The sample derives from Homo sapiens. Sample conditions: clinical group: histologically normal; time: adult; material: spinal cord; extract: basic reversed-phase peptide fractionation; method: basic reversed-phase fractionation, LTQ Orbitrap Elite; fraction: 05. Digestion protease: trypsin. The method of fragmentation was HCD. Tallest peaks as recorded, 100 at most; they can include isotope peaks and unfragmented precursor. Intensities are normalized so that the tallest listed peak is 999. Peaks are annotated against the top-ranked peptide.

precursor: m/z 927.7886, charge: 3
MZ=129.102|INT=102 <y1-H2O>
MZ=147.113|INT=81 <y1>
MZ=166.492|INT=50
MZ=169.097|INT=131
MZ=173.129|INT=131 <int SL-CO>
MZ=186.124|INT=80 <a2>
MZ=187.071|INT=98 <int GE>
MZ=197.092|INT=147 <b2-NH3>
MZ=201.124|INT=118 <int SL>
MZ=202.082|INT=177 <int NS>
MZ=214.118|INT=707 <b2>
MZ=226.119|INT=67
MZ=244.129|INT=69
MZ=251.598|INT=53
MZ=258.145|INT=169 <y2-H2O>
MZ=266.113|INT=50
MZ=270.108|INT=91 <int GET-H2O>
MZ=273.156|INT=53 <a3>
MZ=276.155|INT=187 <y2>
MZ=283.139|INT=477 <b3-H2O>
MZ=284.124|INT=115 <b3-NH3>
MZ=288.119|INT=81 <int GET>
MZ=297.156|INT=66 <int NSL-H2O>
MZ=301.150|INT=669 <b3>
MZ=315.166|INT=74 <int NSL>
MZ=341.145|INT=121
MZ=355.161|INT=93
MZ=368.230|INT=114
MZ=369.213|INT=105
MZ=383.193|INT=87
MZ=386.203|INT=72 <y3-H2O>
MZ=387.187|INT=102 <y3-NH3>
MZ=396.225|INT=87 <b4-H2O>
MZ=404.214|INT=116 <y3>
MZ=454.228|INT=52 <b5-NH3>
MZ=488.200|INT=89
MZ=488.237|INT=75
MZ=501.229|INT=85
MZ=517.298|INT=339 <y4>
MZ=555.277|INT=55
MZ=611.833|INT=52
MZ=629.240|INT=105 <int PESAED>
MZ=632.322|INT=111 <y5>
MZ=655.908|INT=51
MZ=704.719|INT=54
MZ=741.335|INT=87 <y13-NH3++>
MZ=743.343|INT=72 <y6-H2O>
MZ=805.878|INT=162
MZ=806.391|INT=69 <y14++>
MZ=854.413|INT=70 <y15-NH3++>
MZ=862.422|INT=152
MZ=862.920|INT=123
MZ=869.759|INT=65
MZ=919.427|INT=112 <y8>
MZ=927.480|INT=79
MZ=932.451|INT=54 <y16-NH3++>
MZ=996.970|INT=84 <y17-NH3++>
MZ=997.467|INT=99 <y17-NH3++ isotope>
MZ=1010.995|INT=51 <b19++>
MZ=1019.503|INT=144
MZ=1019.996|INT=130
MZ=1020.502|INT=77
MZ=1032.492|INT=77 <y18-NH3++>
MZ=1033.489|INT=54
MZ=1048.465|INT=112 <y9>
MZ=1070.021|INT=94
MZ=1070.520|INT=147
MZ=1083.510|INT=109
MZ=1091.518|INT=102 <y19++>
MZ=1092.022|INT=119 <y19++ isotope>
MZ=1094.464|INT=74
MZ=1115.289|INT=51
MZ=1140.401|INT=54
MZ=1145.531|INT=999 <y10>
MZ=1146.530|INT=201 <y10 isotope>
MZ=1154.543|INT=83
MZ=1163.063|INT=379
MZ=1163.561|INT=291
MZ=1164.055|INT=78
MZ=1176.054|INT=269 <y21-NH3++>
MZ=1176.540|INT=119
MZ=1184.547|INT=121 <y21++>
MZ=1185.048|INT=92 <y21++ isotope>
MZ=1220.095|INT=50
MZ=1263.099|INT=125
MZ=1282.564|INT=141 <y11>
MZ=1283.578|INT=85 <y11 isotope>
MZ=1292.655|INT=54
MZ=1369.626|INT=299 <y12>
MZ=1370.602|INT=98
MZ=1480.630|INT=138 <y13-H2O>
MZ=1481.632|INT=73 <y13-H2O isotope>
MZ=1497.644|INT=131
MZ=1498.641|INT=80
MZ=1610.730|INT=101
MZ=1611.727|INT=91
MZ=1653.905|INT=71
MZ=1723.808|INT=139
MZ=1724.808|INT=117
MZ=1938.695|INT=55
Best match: VNSLGETAERLIQ(deam)SHPESAEDLQEK, fairly confident, 95%
Molecular formula: C116H189N33O46
Theoretical neutral mass: 2780.3464 Da
Precursor mass error: -0.9 ppm
Bond coverage: 16 of 24